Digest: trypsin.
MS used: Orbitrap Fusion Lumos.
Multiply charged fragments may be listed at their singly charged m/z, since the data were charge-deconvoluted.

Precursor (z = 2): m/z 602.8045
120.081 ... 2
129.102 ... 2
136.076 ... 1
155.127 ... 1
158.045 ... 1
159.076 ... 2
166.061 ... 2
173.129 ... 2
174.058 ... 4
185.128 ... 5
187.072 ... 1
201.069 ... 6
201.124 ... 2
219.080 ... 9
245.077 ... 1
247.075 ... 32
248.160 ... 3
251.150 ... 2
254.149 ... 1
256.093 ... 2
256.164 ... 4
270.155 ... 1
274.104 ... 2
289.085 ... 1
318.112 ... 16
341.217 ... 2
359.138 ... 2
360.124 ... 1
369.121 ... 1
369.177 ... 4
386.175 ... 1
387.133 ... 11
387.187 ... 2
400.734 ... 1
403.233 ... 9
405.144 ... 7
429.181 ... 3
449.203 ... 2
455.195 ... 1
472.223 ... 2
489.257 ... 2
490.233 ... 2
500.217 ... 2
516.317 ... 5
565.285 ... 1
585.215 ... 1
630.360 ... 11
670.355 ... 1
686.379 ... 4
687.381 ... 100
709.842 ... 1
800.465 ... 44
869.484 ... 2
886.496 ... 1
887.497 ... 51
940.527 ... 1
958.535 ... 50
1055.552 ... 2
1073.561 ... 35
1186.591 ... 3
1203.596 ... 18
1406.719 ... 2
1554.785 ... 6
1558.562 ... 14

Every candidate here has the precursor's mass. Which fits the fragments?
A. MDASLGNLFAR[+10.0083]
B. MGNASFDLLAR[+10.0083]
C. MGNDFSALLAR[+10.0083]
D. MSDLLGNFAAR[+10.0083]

A
The matched b and y ions number 14 for A, 3 for B, 3 for C and 4 for D.

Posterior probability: 0.99
Peaks accounted for:
120.081,F immonium
159.076,int(AS)
173.129,int(SL-CO)
185.128,y(1)
187.072,int(DA)
201.124,int(SL)
219.080,a(2)
247.075,b(2)
256.093,int(DAS-H2O)
256.164,y(2)
274.104,int(DAS)
318.112,b(3)
387.133,b(4)-H2O
387.187,int(DASL)
400.734,y(7)++
403.233,y(3)
405.144,b(4)
500.217,b(5)-H2O
516.317,y(4)
630.360,y(5)
670.355,y(6)-NH3
687.381,y(6)
800.465,y(7)
869.484,y(8)-H2O
887.497,y(8)
940.527,y(9)-H2O
958.535,y(9)
1055.552,y(10)-H2O
1073.561,y(10)